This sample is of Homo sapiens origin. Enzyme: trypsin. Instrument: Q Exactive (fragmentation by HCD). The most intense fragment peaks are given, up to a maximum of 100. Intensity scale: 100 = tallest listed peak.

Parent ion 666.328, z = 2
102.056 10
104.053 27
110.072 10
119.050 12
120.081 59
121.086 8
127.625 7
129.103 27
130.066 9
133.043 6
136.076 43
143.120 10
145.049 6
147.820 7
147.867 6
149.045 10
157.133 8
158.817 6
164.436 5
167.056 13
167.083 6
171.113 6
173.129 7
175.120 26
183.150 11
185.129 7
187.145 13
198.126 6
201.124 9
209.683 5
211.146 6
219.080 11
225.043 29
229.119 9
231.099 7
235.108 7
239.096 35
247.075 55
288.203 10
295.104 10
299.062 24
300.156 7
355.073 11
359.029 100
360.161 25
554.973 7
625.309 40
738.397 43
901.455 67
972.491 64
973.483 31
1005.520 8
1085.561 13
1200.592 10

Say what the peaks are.
175.12 -> y1, 625.31 -> y4, 738.40 -> y5, 901.46 -> y6, 972.49 -> y7, 1085.56 -> y8, 1200.59 -> y9, 247.08 -> b2, 360.16 -> b3, 219.08 -> a2, 157.13 -> int. IA-CO, 185.13 -> int. IA, 201.12 -> int. DI-CO, 229.12 -> int. DI, 235.11 -> int. AY, 300.16 -> int. DIA, 104.05 -> imm M, 136.08 -> imm Y

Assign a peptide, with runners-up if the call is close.
MDIAYIYTWR (confidence 99%)

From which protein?
Polycomb complex protein BMI-1 (BMI1, P35226), residues 207 to 216.